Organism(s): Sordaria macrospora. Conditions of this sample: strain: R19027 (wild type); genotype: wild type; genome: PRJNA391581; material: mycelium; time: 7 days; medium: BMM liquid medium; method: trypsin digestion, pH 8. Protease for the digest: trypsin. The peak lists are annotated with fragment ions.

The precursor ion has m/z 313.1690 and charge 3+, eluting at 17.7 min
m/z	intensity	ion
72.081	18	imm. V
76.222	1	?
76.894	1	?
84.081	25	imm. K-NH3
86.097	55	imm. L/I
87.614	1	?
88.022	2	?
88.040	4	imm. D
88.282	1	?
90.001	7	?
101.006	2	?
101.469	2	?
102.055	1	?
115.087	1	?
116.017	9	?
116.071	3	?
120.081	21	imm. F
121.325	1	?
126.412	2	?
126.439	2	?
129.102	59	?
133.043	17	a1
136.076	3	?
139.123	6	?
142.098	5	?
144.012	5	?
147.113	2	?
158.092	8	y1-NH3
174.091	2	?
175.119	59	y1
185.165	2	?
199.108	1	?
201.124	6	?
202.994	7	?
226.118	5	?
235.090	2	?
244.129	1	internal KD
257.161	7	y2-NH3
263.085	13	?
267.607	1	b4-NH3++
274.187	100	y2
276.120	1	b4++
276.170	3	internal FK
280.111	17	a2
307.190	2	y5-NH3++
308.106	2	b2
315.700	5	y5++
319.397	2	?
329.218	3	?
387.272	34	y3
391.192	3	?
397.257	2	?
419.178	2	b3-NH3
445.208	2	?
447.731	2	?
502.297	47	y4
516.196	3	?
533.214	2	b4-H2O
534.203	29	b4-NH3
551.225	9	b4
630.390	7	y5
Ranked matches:
1) C[Carbamidomethyl]FKDLVR, 99%
Mods: carbamidomethylation on C1
Formula: C41H68N12O11S
Share of listed intensity explained: 74%
Protein: Arp2/3 complex 34 kDa subunit (SMACR_00432, A0A8S8ZUI1)
Residues: 59-65
Organism: Sordaria macrospora
Observed mass: 936.485 Da